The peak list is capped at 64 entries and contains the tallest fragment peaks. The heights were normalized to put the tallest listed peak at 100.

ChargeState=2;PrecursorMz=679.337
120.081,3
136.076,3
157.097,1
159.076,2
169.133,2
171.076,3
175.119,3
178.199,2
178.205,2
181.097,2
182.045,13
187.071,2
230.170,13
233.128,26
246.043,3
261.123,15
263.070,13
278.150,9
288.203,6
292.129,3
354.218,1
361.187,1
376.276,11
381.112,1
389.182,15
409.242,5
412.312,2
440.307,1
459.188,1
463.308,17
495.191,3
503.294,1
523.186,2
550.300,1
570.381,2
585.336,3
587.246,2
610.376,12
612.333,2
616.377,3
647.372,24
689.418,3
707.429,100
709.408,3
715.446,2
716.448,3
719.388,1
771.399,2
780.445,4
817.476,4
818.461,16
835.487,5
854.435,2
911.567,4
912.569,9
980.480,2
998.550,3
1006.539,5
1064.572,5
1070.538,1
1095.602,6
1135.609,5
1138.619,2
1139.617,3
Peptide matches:
- DM[Oxidation]PYQPFSK[TMT6plex] | high
Theoretical neutral mass: 1356.6587 Da; Bond coverage: 7 of 8; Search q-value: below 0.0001; Protein's organism: Mus musculus; Neutral mass: 1356.659 Da; Stretches of unproven order: D1-M2
Matched peaks:
mz,ion
120.081,immonium F
136.076,immonium Y
230.170,whole tag
233.128,internal-PY-28
261.123,internal-PY
263.070,b2
292.129,internal-YQ
354.218,y4(2+)
376.276,y1
389.182,internal-PYQ
409.242,y5-18(2+)
459.188,b4-64
463.308,y2
495.191,a4
523.186,b4
587.246,b5-64
610.376,y3
689.418,y4-18
707.429,y4
817.476,y5-18
818.461,y5-17
835.487,y5
998.550,y6
1095.602,y7

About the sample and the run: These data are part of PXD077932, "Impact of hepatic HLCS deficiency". The biological material was derived from Mus musculus. Experimental condition: run type: fraction series; material: liver; genotype: Hlcs floxed; time: 24 h fasted; tmt mix: eGFP-injected control and iCre-injected Hlcs liver knockout; fraction: 17. The proteins were cleaved with trypsin. Fragmentation was carried out by HCD, with Orbitrap Fusion Lumos as the instrument.